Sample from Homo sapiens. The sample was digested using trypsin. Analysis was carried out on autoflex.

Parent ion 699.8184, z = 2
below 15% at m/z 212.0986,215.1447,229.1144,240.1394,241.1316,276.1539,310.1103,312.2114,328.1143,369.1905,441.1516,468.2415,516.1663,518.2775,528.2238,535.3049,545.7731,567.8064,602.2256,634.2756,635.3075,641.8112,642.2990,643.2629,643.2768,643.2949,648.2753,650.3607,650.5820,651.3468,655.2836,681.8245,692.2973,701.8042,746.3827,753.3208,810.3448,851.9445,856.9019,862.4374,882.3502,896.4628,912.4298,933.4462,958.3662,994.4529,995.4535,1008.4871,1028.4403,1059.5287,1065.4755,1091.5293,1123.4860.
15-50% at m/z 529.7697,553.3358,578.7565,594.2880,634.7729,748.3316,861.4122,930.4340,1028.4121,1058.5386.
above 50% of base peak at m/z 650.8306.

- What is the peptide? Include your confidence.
  1. LEKS(ph)IDDLEEK [confident, 99%]

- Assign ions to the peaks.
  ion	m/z
y2	276.15
y4	518.28
y9-H3PO4++	529.77
b5-H3PO4	553.34
y9++	578.76
y10-H3PO4++	594.29
b5-NH3	634.28
y10++	643.28
parent-H3PO4++	650.83
y6	748.33
y7	861.41
b8-H3PO4	896.46
y8-H3PO4	930.43
y8	1028.41
y9-H3PO4	1058.54
b9	1123.49

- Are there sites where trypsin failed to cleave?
  1 left uncut: after K3.

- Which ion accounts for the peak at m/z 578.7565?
  m/z 578.7565 is labelled y9++, which refers to the last 9 residues (KSIDDLEEK), charge 2+.

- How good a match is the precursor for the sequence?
  Error -7.5 ppm vs. calculated m/z 699.8236.